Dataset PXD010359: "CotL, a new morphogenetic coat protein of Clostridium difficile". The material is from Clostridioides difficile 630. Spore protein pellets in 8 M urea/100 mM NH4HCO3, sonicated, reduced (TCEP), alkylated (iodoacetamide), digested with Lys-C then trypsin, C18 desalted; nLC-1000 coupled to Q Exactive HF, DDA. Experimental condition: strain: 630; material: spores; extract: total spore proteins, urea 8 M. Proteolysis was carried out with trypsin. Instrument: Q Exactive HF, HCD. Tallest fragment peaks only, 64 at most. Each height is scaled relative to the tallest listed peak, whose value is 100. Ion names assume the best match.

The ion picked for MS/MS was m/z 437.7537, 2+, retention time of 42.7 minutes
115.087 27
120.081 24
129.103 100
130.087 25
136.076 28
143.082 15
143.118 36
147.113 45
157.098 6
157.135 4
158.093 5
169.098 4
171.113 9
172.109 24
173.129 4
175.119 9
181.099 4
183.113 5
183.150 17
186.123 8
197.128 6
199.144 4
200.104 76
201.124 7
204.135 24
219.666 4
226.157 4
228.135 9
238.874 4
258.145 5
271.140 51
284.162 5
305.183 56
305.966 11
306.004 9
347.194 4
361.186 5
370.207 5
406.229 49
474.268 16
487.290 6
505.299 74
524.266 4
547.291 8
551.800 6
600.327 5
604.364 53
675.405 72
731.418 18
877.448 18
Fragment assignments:
y1 +K 147.113
y2 +G 204.135
y3 +T 305.183
y4 +T 406.229
y5 +V 505.299
y6 +V 604.364
y7 +A 675.405
b2 +[+43.0058]-GV 200.104
b3 +A 271.140
b4 +V 370.207
y1-H2O 129.103
y1-NH3 130.087
y2-H2O 186.123
y5-H2O 487.290
a2 172.109
internal VA-CO 143.118
internal VA 171.113
internal VT-CO 173.129
internal VT-H2O 183.113
internal VV 199.144
internal VT 201.124
Ranked matches:
* [+43.0058]-GVAVVTTGK (confidence 0.90)
Modifications: carbamylation on the N-terminus | Chemical formula: C37H67N11O13 | Calculated mass: 873.4920 Da | Explained intensity: 72% | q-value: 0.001 | Order taken from the database: G1-V2